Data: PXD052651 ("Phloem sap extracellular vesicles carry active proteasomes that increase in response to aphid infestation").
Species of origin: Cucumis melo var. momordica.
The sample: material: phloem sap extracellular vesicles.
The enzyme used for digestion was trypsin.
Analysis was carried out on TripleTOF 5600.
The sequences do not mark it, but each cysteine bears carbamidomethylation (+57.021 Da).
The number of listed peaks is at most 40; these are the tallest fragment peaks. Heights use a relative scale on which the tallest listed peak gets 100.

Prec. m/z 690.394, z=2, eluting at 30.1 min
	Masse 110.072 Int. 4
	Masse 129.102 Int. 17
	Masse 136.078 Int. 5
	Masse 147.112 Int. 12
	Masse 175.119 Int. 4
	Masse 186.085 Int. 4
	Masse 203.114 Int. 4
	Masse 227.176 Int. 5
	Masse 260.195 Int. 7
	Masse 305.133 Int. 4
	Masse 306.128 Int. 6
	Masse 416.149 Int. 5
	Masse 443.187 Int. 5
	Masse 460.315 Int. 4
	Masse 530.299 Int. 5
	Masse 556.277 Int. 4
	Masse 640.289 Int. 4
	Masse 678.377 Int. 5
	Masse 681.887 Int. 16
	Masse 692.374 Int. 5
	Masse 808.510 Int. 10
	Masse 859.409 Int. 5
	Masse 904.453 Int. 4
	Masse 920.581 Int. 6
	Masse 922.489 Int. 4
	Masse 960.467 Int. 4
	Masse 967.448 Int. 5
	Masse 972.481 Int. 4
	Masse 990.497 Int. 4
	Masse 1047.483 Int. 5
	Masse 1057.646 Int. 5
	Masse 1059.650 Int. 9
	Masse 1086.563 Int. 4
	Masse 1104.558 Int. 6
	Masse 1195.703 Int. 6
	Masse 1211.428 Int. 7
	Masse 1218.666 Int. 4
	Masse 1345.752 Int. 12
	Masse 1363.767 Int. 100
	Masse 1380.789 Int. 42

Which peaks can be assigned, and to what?
y1 +K 147.112
y2 +L 260.195
y4 +SL 460.315
y8 920.581
y9 +H 1057.646
b2 +QG 186.085
y1-H2O 129.102
b3-H2O 305.133
b4-NH3 443.187
b9-NH3 990.497
precursor-NH3^2 681.887
imm(H) 110.072

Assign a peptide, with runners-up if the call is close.
QGHHLTFVSLLK
Chance of being right: 0.99

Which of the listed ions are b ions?
b2.

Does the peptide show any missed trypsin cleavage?
There are none.

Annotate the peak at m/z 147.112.
m/z 147.112 is assigned as y1, that is, the last residue (K), charge 1+.